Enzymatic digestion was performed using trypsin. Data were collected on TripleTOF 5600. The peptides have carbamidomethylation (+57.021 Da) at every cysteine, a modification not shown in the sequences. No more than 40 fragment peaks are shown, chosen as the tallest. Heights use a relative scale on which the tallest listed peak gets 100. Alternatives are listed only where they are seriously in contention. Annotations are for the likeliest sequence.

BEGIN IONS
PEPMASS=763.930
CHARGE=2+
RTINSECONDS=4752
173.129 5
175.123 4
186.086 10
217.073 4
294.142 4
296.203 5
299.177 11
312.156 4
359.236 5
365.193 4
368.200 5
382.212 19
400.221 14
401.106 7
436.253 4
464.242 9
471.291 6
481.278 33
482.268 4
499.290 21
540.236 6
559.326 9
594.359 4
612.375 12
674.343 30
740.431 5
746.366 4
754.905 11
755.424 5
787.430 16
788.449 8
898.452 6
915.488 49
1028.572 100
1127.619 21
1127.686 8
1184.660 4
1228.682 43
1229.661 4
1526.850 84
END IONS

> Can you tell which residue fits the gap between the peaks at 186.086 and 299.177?
Between the peaks lies a gap of 113.091, matching leucine or isoleucine (L/I), for which the residue mass is 113.084.

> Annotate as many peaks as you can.
m/z 186.09: b2
m/z 299.18: b3
m/z 359.24: y3
m/z 382.21: b4-H2O
m/z 400.22: b4
m/z 471.29: a5
m/z 481.28: b5-H2O
m/z 482.27: b5-NH3
m/z 499.29: b5
m/z 559.33: y5
m/z 594.36: b6-H2O
m/z 612.38: b6
m/z 674.34: y6
m/z 740.43: b7
m/z 755.42: prec-NH3(2+)
m/z 787.43: y7
m/z 898.45: y8-NH3
m/z 915.49: y8
m/z 1028.57: y9
m/z 1228.68: y11
m/z 1526.85: prec

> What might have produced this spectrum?
ANITVIQIDEAALR (secure)

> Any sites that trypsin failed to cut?
No.